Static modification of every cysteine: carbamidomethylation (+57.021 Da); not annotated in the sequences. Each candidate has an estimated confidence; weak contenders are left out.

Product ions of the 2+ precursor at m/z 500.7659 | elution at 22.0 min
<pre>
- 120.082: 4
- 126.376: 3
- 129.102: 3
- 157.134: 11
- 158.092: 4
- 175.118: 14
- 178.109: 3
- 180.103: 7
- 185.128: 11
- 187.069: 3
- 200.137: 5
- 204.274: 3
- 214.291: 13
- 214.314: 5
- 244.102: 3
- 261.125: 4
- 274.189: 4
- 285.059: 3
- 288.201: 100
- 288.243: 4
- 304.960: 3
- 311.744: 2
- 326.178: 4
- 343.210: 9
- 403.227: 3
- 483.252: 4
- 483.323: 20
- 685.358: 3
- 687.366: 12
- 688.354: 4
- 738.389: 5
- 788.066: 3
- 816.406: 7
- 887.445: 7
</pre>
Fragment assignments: y1 at 175.118, y3 at 343.210, y7 at 687.366, y8 at 816.406, y9 at 887.445, b2 at 185.128, y1-NH3 at 158.092, y3-NH3 at 326.178, a2 at 157.134
Peptide: IAEGMGVPAR - 99%
Modified residues: none
Molecular formula: C42H73N13O13S
Monoisotopic mass: 999.5172 Da
Backbone bonds with an ion: 5 of 9
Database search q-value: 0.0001
Protein: Putative acetolactate synthase large subunit IlvX (ilvX, O53554)
Protein positions: 473-482
Order not shown by the fragments: G4-V7, P8-A9

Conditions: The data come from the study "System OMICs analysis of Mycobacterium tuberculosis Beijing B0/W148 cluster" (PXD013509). The biological source of the sample is Mycobacterium tuberculosis. Experimental condition: material: cells; medium: Middlebrook 7H9 with OADC; extract: whole-cell lysate, in-gel trypsin digest. The protein sample was treated with trypsin for digestion. Acquisition instrument: Q Exactive.